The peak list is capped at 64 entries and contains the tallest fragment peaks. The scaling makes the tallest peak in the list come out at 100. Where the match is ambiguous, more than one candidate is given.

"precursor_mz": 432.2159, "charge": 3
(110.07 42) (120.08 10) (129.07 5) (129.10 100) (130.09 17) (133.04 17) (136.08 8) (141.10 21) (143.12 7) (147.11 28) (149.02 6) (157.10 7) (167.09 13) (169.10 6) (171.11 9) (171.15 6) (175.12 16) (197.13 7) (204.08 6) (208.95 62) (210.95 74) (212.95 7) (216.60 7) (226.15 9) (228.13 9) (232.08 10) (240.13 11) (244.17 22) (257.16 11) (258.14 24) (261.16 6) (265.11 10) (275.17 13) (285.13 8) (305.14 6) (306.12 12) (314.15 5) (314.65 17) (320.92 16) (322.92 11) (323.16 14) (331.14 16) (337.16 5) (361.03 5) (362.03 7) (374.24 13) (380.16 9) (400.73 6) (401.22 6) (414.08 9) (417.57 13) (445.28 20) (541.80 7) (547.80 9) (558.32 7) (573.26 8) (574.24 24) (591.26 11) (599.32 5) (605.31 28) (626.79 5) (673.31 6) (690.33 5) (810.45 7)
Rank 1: QH[Carbamidomethyl]GPNVC[Carbamidomethyl]AVQK (possible, 45%) or [Carbamidomethyl]-QHGPNVC[Carbamidomethyl]AVQK (unlikely, 25%)
Precursor neutral mass: 1293.626 Da
Interpreted peaks (top candidate): Imm-H (110.07), y1-H2O (129.10), y1-NH3 (130.09), Imm-C(cam) (133.04), y1 (147.11), y2-H2O (257.16), y2-NH3 (258.14), y2 (275.17), b2-H2O (305.14), b2-NH3 (306.12), internal VC[Carbamidomethyl]A (331.14), b6-NH3(2+) (337.16), y3 (374.24), b3 (380.16), y4 (445.28), b5-H2O (573.26), b5-NH3 (574.24), b5 (591.26), y5 (605.31), b6-NH3 (673.31), b6 (690.33)

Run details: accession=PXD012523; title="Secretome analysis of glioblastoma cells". The sample comes from Homo sapiens. The sample: strain: LN308 glioblastoma cell line; material: conditioned medium (secretome); medium: serum-free DMEM; extract: ethanol-precipitated proteins, tryptic digest. The sample was digested using trypsin. The instrument in this experiment was Q Exactive; ions were fragmented by HCD.